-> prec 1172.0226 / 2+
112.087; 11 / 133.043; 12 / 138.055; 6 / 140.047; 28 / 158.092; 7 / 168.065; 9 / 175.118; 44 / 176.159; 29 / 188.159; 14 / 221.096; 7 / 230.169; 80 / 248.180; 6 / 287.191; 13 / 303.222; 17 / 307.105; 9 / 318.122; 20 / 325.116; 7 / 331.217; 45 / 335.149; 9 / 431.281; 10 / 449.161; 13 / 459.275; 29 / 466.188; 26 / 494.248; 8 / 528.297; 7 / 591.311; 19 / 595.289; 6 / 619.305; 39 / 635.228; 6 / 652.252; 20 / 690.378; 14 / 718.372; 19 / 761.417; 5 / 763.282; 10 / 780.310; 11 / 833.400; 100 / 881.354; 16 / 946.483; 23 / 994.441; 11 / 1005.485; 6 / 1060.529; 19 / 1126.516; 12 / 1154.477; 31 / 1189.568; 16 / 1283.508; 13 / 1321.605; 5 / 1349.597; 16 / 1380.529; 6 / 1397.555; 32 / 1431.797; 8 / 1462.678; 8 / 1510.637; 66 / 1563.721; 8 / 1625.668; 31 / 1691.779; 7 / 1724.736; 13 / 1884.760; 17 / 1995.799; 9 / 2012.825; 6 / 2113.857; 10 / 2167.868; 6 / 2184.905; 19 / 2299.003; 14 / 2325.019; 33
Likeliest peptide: [TMT6plex]-TQC[Carbamidomethyl]VDINEC[Carbamidomethyl]LTQGEMC[Carbamidomethyl]R, 99%
Molecular formula: C89[13C]4H156N27[15N]O34S4
Precursor error: -0.8 ppm
Bond coverage: 15 of 16
Protein match: Uncharacterized protein (NEMVEDRAFT_v1g11770, A7SBY8)
Species: Nematostella vectensis
Residues the ladder does not order: G13-E14
Labelled peaks: 112.087 [immonium R-17] | 133.043 [immonium C(cam)] | 158.092 [y1-17] | 175.118 [y1] | 230.169 [whole tag] | 303.222 [a1] | 318.122 [y2-17] | 331.217 [b1] | 335.149 [y2] | 431.281 [a2] | 449.161 [y3-17] | 459.275 [b2] | 466.188 [y3] | 591.311 [a3] | 619.305 [b3] | 635.228 [y5-17] | 652.252 [y5] | 690.378 [a4] | 718.372 [b4] | 763.282 [y6-17] | 780.310 [y6] | 833.400 [b5] | 881.354 [y7] | 946.483 [b6] | 994.441 [y8] | 1060.529 [b7] | 1154.477 [y9] | 1189.568 [b8] | 1283.508 [y10] | 1321.605 [a9] | 1349.597 [b9] | 1380.529 [y11-17] | 1397.555 [y11] | 1462.678 [b10] | 1510.637 [y12] | 1563.721 [b11] | 1625.668 [y13] | 1691.779 [b12] | 1724.736 [y14] | 1884.760 [y15] | 1995.799 [y16-17] | 2012.825 [y16]

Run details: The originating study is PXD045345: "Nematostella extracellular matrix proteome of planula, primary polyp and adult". Species sampled: Nematostella vectensis. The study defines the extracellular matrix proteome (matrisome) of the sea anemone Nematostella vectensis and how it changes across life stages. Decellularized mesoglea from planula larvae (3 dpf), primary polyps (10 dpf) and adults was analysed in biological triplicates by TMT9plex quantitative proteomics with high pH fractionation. Experimental condition: material: decellularized mesoglea (extracellular matrix). Proteins were proteolysed with trypsin. Acquired on Q Exactive.